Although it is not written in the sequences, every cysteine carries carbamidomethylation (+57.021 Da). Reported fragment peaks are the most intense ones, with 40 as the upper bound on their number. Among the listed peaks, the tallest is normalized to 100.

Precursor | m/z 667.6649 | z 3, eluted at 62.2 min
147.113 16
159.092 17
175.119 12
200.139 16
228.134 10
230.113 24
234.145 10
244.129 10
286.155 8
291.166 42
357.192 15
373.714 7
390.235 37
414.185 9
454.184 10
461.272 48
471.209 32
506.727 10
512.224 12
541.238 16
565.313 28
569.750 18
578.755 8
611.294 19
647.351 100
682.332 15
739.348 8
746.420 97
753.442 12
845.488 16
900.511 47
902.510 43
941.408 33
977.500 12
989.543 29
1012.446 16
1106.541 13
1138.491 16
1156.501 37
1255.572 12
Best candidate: NPYHVAGSDASGVVWAVGSK
Estimated probability: 99%
Could also be: none close
Mods: none
Precursor mass error: -1.2 ppm
Backbone bonds with an ion: 15 of 19
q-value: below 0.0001
Annotation: y1+ = 147.113, W immonium = 159.092, int(VAG) = 228.134, y2+ = 234.145, int(SGV) = 244.129, int(VW) = 286.155, y3+ = 291.166, int(VWA) = 357.192, y7++ = 373.714, y4+ = 390.235, y5+ = 461.272, b9++ = 471.209, b10++ = 506.727, b4+ = 512.224, b11-H2O++ = 541.238, b12-H2O++ = 569.750, b12++ = 578.755, b5+ = 611.294, y6+ = 647.351, b6+ = 682.332, b7+ = 739.348, y7+ = 746.420, y8+ = 845.488, y9+ = 902.510, b9+ = 941.408, y10+ = 989.543, b10+ = 1012.446, b12-H2O+ = 1138.491, b12+ = 1156.501, b13+ = 1255.572

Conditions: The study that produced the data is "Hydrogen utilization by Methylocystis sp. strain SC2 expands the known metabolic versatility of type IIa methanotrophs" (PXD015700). The sample material stems from Methylocystis hydrogenophila. Sample details: strain: SC2; material: cells. Digestion was done with trypsin. Which instrument? Q Exactive.